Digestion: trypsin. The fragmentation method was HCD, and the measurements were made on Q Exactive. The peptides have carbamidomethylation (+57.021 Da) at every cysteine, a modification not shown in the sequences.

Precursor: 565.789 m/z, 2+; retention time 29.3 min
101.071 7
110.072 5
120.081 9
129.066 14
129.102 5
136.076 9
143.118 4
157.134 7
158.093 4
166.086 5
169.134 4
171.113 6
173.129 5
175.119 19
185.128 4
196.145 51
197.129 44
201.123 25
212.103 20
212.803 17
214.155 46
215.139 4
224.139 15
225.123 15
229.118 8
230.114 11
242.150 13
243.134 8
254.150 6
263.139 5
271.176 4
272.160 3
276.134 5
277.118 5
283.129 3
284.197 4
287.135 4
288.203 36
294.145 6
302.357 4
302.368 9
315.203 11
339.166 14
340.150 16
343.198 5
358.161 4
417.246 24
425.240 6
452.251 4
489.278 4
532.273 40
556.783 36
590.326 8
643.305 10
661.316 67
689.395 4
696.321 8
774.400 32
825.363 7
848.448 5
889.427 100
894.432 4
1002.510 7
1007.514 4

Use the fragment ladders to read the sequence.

At charge 2+, a precursor m/z of 565.789 gives a neutral mass of 1129.563 Da.

y series, read from the C-terminus, starting from water plus a proton (19.018):
y1 175.119: +156.101 = R
y2 288.203: +113.084 = L/I
y3 417.246: +129.043 = E
y4 532.273: +115.027 = D
y5 661.316: +129.043 = E
y6 774.400: +113.084 = L/I
y7 889.427: +115.027 = D
y8 1002.510: +113.083 = L/I
Subtracting the last y ion from MH+: 128.06 = Q

The sequence assigned to this spectrum is QIDLEDEIR, and its computed mass is 1129.562 Da. The mass differences alone cannot distinguish L from I.

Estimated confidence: 99%
Peak assignments:
175.119 y1
288.203 y2
417.246 y3
532.273 y4
661.316 y5
774.400 y6
889.427 y7
1002.510 y8
242.150 b2
158.093 y1-NH3
271.176 y2-NH3
643.305 y5-H2O
224.139 b2-H2O
225.123 b2-NH3
339.166 b3-H2O
340.150 b3-NH3
452.251 b4-H2O
696.321 b6-H2O
825.363 b7-H2O
101.071 a1
214.155 a2
556.783 prec-H2O^2
201.123 int(ID-CO)
215.139 int(LE-CO)
229.118 int(ID)
243.134 int(LE)
358.161 int(DLE)
Probable second peptide in the scan: TSSIHPGDVLVTSGLGR (3+), giving y5 489.278, y6 590.326, y7 689.395, b9 894.432, b10 1007.514